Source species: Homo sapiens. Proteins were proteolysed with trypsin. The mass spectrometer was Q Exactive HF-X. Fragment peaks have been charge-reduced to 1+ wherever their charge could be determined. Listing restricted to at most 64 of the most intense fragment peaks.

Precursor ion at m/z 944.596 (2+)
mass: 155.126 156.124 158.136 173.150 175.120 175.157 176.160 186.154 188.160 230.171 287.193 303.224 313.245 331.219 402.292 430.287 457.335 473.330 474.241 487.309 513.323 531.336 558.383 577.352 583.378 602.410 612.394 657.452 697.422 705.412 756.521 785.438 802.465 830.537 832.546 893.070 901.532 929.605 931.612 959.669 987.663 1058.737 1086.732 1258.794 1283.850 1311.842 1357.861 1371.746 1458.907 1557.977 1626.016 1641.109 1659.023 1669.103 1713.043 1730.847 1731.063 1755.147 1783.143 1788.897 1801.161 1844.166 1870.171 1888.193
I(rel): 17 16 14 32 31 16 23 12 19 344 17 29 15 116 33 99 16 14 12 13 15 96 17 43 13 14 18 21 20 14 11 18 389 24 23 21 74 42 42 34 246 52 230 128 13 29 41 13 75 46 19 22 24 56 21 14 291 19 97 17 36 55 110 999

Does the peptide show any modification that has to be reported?
Affirmative: a TMT 6/10/11-plex tag on the N-terminus, a TMT 6/10/11-plex tag on K5 and a TMT 6/10/11-plex tag on K9.

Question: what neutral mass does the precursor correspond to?
(m/z − 1.00728) × 2 = 1887.177 Da.

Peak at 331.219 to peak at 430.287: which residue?
The observed gap, 99.068, agrees with the residue mass of valine (V), 99.068.

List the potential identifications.
[+229.1629]-TVTVK[+229.1629]VPQK[+229.1629]NS
How sure: 99%

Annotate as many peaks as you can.
230.171 [intact tag], 303.224 [a(1)], 331.219 [b(1)], 402.292 [a(2)], 430.287 [b(2)], 457.335 [int VK[+229.1629]], 513.323 [b(3)-H2O], 531.336 [b(3)], 558.383 [int TVK[+229.1629]], 577.352 [y(3)], 583.378 [int PQK[+229.1629]], 612.394 [b(4)-H2O], 657.452 [int VTVK[+229.1629]], 697.422 [int PQK[+229.1629]N], 705.412 [y(4)], 785.438 [y(5)-NH3], 802.465 [y(5)], 901.532 [y(6)], 959.669 [a(5)], 987.663 [b(5)], 1058.737 [a(6)], 1086.732 [b(6)], 1258.794 [y(7)], 1283.850 [a(8)], 1311.842 [b(8)], 1357.861 [y(8)], 1458.907 [y(9)], 1557.977 [y(10)], 1641.109 [a(9)], 1669.103 [b(9)], 1755.147 [a(10)], 1783.143 [b(10)], 1888.193 [parent]

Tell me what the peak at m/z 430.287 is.
At m/z 430.287 the ion is b(2), which denotes the first 2 residues (TV), charge 1+.

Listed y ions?
y3, y4, y5, y6, y7, y8, y9 and y10.